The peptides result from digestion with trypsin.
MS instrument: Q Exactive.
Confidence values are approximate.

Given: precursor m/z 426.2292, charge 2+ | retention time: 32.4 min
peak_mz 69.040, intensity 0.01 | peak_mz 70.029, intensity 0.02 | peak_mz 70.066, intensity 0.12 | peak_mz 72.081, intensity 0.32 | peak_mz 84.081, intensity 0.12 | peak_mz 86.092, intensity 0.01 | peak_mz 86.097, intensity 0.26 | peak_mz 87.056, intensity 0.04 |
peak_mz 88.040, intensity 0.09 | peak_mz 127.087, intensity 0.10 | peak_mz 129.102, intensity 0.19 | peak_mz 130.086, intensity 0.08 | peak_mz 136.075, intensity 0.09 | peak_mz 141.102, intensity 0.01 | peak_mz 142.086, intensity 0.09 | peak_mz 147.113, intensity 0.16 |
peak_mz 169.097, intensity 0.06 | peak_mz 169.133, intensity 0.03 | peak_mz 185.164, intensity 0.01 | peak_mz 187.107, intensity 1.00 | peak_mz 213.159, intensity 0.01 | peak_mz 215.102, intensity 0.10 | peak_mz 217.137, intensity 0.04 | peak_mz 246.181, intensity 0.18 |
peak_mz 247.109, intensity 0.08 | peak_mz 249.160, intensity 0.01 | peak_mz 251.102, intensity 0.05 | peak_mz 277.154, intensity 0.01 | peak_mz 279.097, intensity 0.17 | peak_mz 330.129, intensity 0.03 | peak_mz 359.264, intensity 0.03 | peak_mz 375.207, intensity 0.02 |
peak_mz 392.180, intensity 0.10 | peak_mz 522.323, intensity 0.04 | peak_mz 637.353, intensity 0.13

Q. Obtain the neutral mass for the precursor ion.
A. 850.444 Da = 2 × (m/z − 1.00728).

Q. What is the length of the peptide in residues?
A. Its length is 7 residues.

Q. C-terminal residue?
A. K, that is, lysine.

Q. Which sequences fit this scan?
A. DVDYIVK
Certainty: high, 99%

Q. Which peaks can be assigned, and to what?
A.
ion	m/z
a2	187.107
Imm-V	72.081
Imm-L/I	86.097
y1-H2O	129.102
y2	246.181
int DY	279.097
y1	147.113
y5	637.353
Imm-K-NH3	84.081
int DYI	392.180
b2	215.102
a1	88.040
Imm-Y	136.075
y1-NH3	130.086
int DY-CO	251.102
y4	522.323
b3	330.129
y3	359.264
int YI-CO	249.160
int IV-CO	185.164
int YI	277.154
int IV	213.159